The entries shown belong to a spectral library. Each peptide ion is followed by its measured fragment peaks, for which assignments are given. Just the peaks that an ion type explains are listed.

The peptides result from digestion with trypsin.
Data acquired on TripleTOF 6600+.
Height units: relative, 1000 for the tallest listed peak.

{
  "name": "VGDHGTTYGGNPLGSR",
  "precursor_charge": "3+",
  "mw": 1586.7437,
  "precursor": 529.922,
  "ions": [[175.117, 174, "y1"], [221.092, 116, "int(YG)"], [319.171, 1000, "y3"], [432.254, 354, "y4"], [521.706, 231, "b11-NH3²⁺"], [524.251, 463, "prec-NH3³⁺"], [650.284, 289, "b7-H2O"], [668.298, 231, "b7"], [757.390, 405, "y8"], [831.350, 347, "b8"], [888.385, 116, "b9"], [945.417, 654, "b10"], [1042.424, 174, "b11-NH3"], [1059.452, 925, "b11"]]
}
How sure: 99%

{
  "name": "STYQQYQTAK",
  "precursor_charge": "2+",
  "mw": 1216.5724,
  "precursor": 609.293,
  "ions": [[129.102, 69, "y1-H2O"], [136.074, 561, "Y immonium"], [147.114, 69, "y1"], [189.086, 242, "b2"], [218.148, 265, "y2"], [257.127, 103, "int(QQ)"], [292.129, 278, "int(YQ)"], [319.197, 242, "y3"], [334.140, 207, "b3-H2O"], [447.259, 311, "y4"], [480.208, 173, "b4"], [591.239, 118, "b5-NH3"], [720.365, 138, "y6-H2O"], [721.356, 173, "y6-NH3"], [738.380, 931, "y6"], [849.405, 146, "y7-NH3"], [866.437, 1000, "y7"], [899.379, 69, "b7"], [1029.501, 934, "y8"]]
}
How sure: 99%

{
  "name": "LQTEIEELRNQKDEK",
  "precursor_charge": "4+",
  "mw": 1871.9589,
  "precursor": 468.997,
  "ions": [[147.113, 79, "y1"], [214.155, 119, "a2"], [225.127, 159, "b2-NH3"], [230.112, 119, "int(QT)"], [242.151, 356, "b2"], [258.144, 280, "y2-H2O"], [276.160, 632, "y2"], [344.182, 119, "int(TEI)"], [430.220, 119, "y10³⁺"], [472.234, 201, "b4"], [580.303, 569, "y9²⁺"], [692.863, 119, "y11-NH3²⁺"], [743.367, 159, "y6-H2O"], [756.871, 79, "y12-H2O²⁺"], [1030.579, 238, "y8"], [1288.662, 475, "y10"], [1401.733, 1000, "y11"], [1530.763, 274, "y12"], [1631.835, 592, "y13"], [1742.863, 436, "y14-NH3"], [1872.976, 475, "prec"]]
}
How sure: 99%